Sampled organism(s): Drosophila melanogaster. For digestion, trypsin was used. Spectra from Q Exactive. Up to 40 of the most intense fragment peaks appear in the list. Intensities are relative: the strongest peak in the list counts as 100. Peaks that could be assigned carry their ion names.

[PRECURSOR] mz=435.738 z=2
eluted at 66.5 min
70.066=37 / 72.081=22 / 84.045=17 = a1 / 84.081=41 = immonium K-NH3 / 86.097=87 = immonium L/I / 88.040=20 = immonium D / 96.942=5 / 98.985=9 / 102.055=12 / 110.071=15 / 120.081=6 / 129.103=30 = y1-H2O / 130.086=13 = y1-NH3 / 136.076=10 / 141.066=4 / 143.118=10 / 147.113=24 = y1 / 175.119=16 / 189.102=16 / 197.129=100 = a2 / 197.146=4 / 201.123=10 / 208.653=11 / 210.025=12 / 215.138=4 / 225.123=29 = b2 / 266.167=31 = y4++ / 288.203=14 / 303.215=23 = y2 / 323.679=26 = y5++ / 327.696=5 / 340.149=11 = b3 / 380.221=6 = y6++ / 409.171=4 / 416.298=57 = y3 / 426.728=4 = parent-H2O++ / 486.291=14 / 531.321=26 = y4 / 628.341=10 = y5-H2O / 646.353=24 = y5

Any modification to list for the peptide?
Yes, the peptide has cyclisation to pyroglutamate on the N-terminus.

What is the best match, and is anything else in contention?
{"(pyro)-QLDDLRK": "very high"}